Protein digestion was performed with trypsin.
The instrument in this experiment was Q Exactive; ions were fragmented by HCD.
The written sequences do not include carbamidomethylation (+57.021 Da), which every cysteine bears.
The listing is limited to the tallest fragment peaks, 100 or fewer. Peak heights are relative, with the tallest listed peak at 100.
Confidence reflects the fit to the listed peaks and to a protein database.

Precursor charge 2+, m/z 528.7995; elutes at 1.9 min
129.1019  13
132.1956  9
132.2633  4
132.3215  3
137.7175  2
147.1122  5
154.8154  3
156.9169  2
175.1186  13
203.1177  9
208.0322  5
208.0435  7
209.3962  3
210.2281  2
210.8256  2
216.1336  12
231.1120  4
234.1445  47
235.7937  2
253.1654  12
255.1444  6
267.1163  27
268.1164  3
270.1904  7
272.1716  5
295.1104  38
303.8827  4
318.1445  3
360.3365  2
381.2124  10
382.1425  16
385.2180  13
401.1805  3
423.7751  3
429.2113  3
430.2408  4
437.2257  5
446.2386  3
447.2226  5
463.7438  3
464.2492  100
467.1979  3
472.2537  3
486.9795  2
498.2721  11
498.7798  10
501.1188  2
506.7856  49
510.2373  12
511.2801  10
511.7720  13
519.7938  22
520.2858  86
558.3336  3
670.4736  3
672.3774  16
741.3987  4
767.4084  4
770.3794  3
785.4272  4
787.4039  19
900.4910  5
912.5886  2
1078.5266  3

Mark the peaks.
175.12 is y1, 272.17 is y2, 430.24 is y4, 558.33 is y5, 672.38 is y6, 787.40 is y7, 472.25 is y8++, 270.19 is b2, 385.22 is b3, 785.43 is b7, 255.14 is y2-NH3, 770.38 is y7-NH3, 463.74 is y8-NH3++, 253.17 is b2-NH3, 767.41 is b7-H2O, 519.79 is parent-H2O++, 520.29 is parent-NH3++

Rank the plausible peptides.
LRDNKGTPR
Probability correct: 99%
Competing matches: -